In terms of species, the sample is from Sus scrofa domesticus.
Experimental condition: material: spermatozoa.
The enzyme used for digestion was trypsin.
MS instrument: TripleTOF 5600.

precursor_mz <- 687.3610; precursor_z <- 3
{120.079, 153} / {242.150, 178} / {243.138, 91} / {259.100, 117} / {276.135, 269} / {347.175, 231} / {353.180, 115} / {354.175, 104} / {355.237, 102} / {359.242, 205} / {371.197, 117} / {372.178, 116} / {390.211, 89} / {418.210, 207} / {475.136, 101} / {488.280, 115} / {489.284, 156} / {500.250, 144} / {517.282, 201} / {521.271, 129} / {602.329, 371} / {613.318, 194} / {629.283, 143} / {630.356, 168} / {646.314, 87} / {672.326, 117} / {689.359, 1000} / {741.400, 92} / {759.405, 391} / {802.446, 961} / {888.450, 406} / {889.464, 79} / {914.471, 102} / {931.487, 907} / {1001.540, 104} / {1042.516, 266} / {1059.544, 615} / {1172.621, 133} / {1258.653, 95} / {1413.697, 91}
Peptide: FQAAVLEELQELSNEALR
Conf.: confident, 99%
Next best: nothing close
Chemical formula: C90H146N24O31 | Calculated mass: 2059.0586 Da | Precursor mass error: +1.3 ppm | Share of listed intensity explained: 87% | Backbone bonds with an ion: 14 of 17 | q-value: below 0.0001 | Source protein: F-actin-capping protein subunit alpha (CAPZA3, A0A8D0M9B4) | Position in protein: 235-252 | Measured neutral mass: 2059.061 Da | Order taken from the database: F1-Q2, A16-R18
Explained peaks: 120.08 is imm. F; 242.15 is internal-LQ; 276.14 is b(2); 347.18 is b(3); 355.24 is internal-AAVL; 359.24 is y(3); 372.18 is internal-LEE; 418.21 is b(4); 488.28 is y(4); 489.28 is a(5); 500.25 is b(5)-NH3; 517.28 is b(5); 521.27 is y(9)-H2O++; 602.33 is y(5); 630.36 is b(6); 672.33 is y(6)-NH3; 689.36 is y(6); 741.40 is b(7)-H2O; 759.41 is b(7); 802.45 is y(7); 888.45 is b(8); 914.47 is y(8)-NH3; 931.49 is y(8); 1001.54 is b(9); 1042.52 is y(9)-NH3; 1059.54 is y(9); 1172.62 is y(10); 1258.65 is b(11); 1413.70 is y(12)-NH3